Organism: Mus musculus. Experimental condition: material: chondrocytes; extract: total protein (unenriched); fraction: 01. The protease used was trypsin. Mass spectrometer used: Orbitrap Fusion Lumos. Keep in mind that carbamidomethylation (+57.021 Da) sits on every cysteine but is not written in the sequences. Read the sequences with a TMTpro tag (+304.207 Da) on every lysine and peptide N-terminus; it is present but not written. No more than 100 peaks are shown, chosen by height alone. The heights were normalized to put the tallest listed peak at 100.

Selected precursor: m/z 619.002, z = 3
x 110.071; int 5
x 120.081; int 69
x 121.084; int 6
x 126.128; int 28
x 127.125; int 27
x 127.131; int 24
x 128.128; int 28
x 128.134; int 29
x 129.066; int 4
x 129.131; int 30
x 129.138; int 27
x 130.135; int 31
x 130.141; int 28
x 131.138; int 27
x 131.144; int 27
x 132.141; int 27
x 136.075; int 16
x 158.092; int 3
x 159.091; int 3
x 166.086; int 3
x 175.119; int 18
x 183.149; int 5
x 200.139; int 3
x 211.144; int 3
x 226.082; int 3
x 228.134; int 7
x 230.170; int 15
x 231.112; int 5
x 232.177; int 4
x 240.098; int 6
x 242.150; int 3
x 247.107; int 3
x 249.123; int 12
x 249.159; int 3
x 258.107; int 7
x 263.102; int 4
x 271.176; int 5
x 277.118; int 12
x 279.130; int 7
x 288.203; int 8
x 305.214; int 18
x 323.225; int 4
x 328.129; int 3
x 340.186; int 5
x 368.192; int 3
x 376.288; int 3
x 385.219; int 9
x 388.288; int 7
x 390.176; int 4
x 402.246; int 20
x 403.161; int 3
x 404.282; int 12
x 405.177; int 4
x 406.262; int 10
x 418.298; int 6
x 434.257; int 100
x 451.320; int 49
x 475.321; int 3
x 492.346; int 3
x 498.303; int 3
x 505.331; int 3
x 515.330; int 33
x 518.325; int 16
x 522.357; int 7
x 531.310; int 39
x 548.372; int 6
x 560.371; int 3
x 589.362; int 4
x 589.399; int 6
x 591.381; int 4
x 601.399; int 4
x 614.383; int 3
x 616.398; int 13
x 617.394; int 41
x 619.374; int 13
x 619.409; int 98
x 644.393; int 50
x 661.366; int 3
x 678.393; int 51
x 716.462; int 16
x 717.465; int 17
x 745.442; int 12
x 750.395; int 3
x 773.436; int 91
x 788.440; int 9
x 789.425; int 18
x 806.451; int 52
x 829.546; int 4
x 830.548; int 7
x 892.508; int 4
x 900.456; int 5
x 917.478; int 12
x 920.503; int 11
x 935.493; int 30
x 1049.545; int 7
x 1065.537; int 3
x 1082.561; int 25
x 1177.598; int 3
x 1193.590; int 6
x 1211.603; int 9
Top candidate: EPLEFEQYLNLR
Probability correct: 0.99
Elemental formula: C79[13C]7H132N18[15N]2O25
Explained intensity: 73%
Cleavages seen: 11 of 11
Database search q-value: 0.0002
Organism: Mus musculus
Residues whose order the peaks leave open: none
Assignments: {"175.119": "y1", "288.203": "y2", "402.246": "y3", "515.330": "y4", "678.393": "y5", "806.451": "y6", "935.493": "y7", "1082.561": "y8", "1211.603": "y9", "434.257": "b1", "531.310": "b2", "644.393": "b3", "773.436": "b4", "920.503": "b5", "1049.545": "b6", "1177.598": "b7", "158.092": "y1-NH3", "271.176": "y2-NH3", "385.219": "y3-NH3", "498.303": "y4-NH3", "661.366": "y5-NH3", "789.425": "y6-NH3", "917.478": "y7-H2O", "1065.537": "y8-NH3", "1193.590": "y9-H2O", "406.262": "a1", "616.398": "a3", "745.442": "a4", "892.508": "a5", "183.149": "internal PL-CO", "200.139": "internal LN-CO", "211.144": "internal PL", "228.134": "internal LN", "240.098": "internal EQ-H2O", "249.123": "internal EF-CO", "258.107": "internal EQ", "277.118": "internal EF", "340.186": "internal PLE", "405.177": "internal FEQ", "120.081": "F immonium", "136.075": "Y immonium", "305.214": "tag ion", "126.128": "tag reporter", "127.125": "tag reporter", "127.131": "tag reporter", "128.128": "tag reporter", "128.134": "tag reporter", "129.131": "tag reporter", "129.138": "tag reporter", "130.135": "tag reporter", "130.141": "tag reporter", "131.138": "tag reporter", "131.144": "tag reporter", "132.141": "tag reporter", "121.084": "F immonium M+1"}